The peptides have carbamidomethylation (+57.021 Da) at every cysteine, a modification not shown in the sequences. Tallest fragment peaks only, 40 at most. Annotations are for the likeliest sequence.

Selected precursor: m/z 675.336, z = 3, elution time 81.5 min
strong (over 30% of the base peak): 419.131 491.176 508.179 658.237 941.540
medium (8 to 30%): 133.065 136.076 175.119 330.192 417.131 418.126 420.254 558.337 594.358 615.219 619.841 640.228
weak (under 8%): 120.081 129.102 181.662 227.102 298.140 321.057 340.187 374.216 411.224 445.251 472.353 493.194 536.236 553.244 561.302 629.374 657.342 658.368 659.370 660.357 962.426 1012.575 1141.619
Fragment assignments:
| m/z | ion |
|---|---|
| 175.119 | y1 +R |
| 374.216 | y4 +AAG |
| 445.251 | y5 +A |
| 558.337 | y6 +L |
| 629.374 | y7 +A |
| 136.076 | imm. Y |
Interpretation: TPGNGQVYDVNSYALAAAGR
Confidence in the match: high, 90%
Not ruled out: n/a
Modified residues: none
Monoisotopic mass: 2022.9759 Da
Intensity explained: 8%
Bonds covered: 5 of 19
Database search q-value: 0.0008
Taxon: Mycobacterium tuberculosis
Precursor neutral mass: 2022.986 Da
Order taken from the database: T1-Y13, A17-G19

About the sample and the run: Sample species: Mycobacterium tuberculosis H37Rv. The peptides result from digestion with trypsin. Recorded on Orbitrap Eclipse.